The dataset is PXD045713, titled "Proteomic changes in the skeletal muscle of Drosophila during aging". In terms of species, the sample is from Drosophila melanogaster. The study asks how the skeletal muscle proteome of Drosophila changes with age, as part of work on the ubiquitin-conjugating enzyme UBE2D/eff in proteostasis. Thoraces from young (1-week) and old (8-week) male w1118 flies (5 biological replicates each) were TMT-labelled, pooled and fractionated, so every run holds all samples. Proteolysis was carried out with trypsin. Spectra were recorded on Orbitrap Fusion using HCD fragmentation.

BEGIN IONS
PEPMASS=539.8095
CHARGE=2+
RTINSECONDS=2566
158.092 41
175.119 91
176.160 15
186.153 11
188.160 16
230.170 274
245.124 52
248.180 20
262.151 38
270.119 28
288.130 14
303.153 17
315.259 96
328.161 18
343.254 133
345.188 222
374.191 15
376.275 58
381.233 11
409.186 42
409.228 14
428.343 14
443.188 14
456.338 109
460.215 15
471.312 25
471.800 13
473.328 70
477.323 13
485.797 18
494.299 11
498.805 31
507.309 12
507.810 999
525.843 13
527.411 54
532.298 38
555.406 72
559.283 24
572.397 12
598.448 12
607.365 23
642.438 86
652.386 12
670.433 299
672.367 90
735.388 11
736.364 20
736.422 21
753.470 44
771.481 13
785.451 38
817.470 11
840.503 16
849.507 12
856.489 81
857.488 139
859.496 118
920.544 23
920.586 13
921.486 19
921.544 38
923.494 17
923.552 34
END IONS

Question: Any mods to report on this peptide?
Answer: Yes, it has a TMT 6/10/11-plex tag on the N-terminus and oxidation on M5.

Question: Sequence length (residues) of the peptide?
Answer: It contains 7 residues.

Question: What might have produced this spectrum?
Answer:
1. [+229.1629]-ILVDM[+15.9949]SR	0.99

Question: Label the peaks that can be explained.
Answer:
* 175.119 = y1
* 262.151 = y2
* 409.186 = y3
* 736.364 = y6
* 343.254 = b1
* 456.338 = b2
* 555.406 = b3
* 670.433 = b4
* 817.470 = b5
* 158.092 = y1-NH3
* 245.124 = y2-NH3
* 345.188 = y3-CH4SO
* 460.215 = y4-CH4SO
* 559.283 = y5-CH4SO
* 672.367 = y6-CH4SO
* 753.470 = b5-CH4SO
* 840.503 = b6-CH4SO
* 315.259 = a1
* 428.343 = a2
* 527.411 = a3
* 642.438 = a4
* 507.810 = precursor-CH4SO²⁺
* 230.170 = intact tag

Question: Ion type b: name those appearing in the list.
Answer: b1, b2, b3, b4 and b5.

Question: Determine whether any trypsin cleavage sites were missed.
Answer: Zero.